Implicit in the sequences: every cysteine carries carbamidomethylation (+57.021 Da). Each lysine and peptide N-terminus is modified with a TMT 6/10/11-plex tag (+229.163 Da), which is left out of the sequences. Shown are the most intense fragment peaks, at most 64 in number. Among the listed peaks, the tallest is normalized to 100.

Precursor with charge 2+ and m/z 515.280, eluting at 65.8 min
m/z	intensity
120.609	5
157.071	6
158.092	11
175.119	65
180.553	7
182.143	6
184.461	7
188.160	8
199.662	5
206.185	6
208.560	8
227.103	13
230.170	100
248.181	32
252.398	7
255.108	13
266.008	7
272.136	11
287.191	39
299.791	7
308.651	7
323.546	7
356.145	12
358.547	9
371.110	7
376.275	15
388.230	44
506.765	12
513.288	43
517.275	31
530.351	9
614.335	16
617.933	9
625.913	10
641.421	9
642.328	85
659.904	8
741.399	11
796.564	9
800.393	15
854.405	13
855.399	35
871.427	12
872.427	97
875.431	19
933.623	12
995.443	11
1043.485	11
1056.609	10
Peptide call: GPEEVNR
Match confidence: probable
Molecular formula: C40[13C]4H73N12[15N]O15
Calculated mass: 1028.5454 Da
Explained intensity: 50%
Backbone bonds with an ion: 5 of 6
From protein: BAR/IMD domain-containing adapter protein 2-like 1 (BAIAP2L1, Q9UHR4)
Organism: Homo sapiens
Matched peaks:
120.609	5	unknown
157.071	6	unknown
158.092	11	y1-NH3
175.119	65	y1
180.553	7	unknown
182.143	6	unknown
184.461	7	unknown
188.160	8	unknown
199.662	5	unknown
206.185	6	unknown
208.560	8	unknown
227.103	13	unknown
230.170	100	intact tag
248.181	32	unknown
252.398	7	unknown
255.108	13	unknown
266.008	7	unknown
272.136	11	y2-NH3
287.191	39	b1
299.791	7	unknown
308.651	7	unknown
323.546	7	unknown
356.145	12	internal-PEE
358.547	9	unknown
371.110	7	unknown
376.275	15	unknown
388.230	44	y3
506.765	12	parent-NH3++
513.288	43	b3
517.275	31	y4
530.351	9	unknown
614.335	16	a4
617.933	9	unknown
625.913	10	unknown
641.421	9	unknown
642.328	85	b4
659.904	8	unknown
741.399	11	b5
796.564	9	unknown
800.393	15	unknown
854.405	13	unknown
855.399	35	unknown
871.427	12	unknown
872.427	97	unknown
875.431	19	unknown
933.623	12	unknown
995.443	11	unknown
1043.485	11	unknown
1056.609	10	unknown

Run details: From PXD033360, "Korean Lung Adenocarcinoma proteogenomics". Taxon: Homo sapiens. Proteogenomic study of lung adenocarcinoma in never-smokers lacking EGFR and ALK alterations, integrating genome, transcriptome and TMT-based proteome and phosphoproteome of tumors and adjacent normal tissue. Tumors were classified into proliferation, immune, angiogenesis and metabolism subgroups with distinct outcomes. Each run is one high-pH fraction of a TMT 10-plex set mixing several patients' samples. Digestion: trypsin. Data were collected with HCD fragmentation on Q Exactive.